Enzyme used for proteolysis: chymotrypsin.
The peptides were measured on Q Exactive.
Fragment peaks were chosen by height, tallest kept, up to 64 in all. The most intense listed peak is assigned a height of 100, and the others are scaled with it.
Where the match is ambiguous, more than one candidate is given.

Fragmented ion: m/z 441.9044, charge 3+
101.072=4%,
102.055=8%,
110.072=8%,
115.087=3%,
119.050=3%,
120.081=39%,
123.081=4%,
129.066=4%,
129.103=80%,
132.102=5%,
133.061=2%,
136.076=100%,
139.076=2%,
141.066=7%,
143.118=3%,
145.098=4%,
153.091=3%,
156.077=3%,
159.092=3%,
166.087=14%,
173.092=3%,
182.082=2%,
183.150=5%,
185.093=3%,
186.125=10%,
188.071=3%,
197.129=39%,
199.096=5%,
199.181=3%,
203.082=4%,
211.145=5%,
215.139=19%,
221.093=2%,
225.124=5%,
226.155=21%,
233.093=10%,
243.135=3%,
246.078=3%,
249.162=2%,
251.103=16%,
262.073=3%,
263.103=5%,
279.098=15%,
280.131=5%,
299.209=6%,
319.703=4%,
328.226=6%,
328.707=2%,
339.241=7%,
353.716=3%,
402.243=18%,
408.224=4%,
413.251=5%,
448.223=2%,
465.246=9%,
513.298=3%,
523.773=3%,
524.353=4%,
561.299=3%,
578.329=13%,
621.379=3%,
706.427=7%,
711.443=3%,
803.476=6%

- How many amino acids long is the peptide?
  Peptide length = 11 residues.

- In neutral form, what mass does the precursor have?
  From (m/z − 1.00728) × 3 we get 1322.691 Da.

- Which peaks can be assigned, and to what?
  a1 102.055
imm F 120.081
imm Y 136.076
y1 166.087
internal-GK 186.125
a2 215.139
b2-H2O 225.124
internal-PK 226.155
b2 243.135
internal-YD-CO 251.103
y2-NH3 263.103
internal-YD 279.098
y2 280.131
internal-KIG 299.209
internal-PKI 339.241
y6 2+ 353.716
y7 2+ 402.243
y3 408.224
internal-IGKN 413.251
y4-NH3 448.223
y4 465.246
internal-PKIGK 524.353
y5-NH3 561.299
y5 578.329
y6 706.427
y7 803.476

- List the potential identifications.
  ELYDPKIGKNF (prob. 99%)

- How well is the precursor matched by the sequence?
  The mass error is +3.3 ppm, as the calculated m/z is 441.9030.

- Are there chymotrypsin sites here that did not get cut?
  2 (after L2 and Y3).

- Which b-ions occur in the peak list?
  b2.

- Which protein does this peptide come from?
  Alginate export domain-containing protein (NITMOv2_4425, A0A0K2GIM6), residues 62 to 72.